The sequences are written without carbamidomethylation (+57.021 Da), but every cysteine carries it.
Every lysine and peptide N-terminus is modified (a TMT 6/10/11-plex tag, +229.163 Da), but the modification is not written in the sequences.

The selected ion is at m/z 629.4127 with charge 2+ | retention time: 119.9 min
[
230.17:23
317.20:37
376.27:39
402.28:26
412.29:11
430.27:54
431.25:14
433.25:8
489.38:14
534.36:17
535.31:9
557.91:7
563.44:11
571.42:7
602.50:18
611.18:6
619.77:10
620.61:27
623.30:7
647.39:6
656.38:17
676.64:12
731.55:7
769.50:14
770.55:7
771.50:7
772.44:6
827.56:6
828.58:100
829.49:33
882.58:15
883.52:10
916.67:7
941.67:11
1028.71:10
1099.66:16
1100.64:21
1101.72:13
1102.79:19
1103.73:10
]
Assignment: SLPELIK [0.50]; else SLPEILK [0.50]
These differ only by I and L, which have the same mass.
Explained peaks (best match):
[
230.17:23 n/a
317.20:37 b1
376.27:39 y1
402.28:26 a2
412.29:11 b2-H2O
430.27:54 b2
431.25:14 b2 isotope
433.25:8 n/a
489.38:14 y2
534.36:17 n/a
535.31:9 n/a
557.91:7 n/a
563.44:11 n/a
571.42:7 n/a
602.50:18 y3
611.18:6 n/a
619.77:10 n/a
620.61:27 prec-H2O++
623.30:7 n/a
647.39:6 n/a
656.38:17 b4
676.64:12 n/a
731.55:7 y4
769.50:14 b5
770.55:7 b5 isotope
771.50:7 n/a
772.44:6 n/a
827.56:6 n/a
828.58:100 y5
829.49:33 y5 isotope
882.58:15 b6
883.52:10 b6 isotope
916.67:7 n/a
941.67:11 y6
1028.71:10 n/a
1099.66:16 n/a
1100.64:21 n/a
1101.72:13 n/a
1102.79:19 n/a
1103.73:10 n/a
]

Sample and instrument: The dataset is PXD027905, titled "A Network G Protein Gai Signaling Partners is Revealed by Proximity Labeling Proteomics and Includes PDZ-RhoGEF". This sample is of Homo sapiens origin. The proteins were cleaved with trypsin. Instrument = Orbitrap Fusion; fragmentation = CID. Fragment masses are of low resolution, good to about 0.5 m/z.